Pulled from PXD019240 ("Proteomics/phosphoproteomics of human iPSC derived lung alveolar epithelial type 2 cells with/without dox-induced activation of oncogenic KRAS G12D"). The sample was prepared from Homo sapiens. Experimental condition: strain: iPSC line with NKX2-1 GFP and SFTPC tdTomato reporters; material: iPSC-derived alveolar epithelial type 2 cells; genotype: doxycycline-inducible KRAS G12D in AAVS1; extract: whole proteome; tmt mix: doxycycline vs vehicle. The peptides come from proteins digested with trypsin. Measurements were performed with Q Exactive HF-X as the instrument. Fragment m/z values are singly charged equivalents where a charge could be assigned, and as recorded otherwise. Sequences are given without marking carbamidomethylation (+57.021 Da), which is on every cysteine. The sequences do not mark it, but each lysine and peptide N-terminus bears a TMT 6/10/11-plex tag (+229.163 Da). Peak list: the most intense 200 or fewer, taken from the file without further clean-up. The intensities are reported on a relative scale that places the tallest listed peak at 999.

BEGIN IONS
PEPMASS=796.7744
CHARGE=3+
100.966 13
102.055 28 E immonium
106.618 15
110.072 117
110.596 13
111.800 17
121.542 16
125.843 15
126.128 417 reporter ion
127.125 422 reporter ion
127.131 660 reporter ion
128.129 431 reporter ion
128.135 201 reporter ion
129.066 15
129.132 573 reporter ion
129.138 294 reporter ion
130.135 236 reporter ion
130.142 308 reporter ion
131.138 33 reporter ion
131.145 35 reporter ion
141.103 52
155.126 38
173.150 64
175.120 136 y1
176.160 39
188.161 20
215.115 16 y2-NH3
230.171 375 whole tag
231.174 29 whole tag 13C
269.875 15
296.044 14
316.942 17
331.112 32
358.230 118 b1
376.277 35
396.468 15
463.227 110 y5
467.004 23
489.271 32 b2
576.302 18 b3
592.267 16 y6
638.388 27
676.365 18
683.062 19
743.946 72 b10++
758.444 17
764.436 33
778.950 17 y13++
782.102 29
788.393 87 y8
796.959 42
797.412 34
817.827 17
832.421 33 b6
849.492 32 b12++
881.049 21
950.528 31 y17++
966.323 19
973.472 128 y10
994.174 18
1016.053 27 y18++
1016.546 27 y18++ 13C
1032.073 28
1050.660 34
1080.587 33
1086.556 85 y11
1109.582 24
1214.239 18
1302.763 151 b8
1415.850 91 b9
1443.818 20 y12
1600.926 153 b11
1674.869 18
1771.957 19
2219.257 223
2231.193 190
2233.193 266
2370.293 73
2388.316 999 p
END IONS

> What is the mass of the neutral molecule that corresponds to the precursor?
2387.301 Da, from (m/z − 1.00728) × 3.

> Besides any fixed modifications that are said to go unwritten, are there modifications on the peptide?
None to report.

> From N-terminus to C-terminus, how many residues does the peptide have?
Its length is 19 residues.

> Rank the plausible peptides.
QMSGAQIKIANPVEGSSGR
Confidence: 99%

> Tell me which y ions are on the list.
y1, y5, y6, y8, y10, y11, y12, y13, y17 and y18.